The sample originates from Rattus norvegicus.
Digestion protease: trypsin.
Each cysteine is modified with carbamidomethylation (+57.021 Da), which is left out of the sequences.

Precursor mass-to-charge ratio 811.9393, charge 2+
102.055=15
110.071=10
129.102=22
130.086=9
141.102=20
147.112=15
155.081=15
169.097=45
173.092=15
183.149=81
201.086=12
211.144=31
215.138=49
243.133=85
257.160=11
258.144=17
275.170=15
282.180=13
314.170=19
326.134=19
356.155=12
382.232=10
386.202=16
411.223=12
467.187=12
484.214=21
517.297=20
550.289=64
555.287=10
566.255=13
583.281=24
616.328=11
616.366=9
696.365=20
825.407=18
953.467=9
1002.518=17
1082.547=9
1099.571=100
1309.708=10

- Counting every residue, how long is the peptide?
  It contains 15 residues.

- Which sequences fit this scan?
  LEAPLPGSNQVLEQK, 0.99

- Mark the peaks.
  y(1) (147.112) | y(2) (275.170) | y(4) (517.297) | y(5) (616.366) | y(9) (1002.518) | y(10) (1099.571) | y(10)(2+) (550.289) | y(12) (1309.708) | b(2) (243.133) | b(3) (314.170) | b(4) (411.223) | y(1)-H2O (129.102) | y(1)-NH3 (130.086) | y(2)-H2O (257.160) | y(2)-NH3 (258.144) | y(3)-H2O (386.202) | y(10)-NH3 (1082.547) | a(2) (215.138) | internal-AP-CO (141.102) | internal-PG (155.081) | internal-AP (169.097) | internal-EA-CO (173.092) | internal-PL-CO (183.149) | internal-EA (201.086) | internal-PL (211.144) | internal-APL (282.180) | internal-PGSN (356.155) | internal-PGSNQ (484.214) | internal-PGSNQV (583.281) | Imm-E (102.055)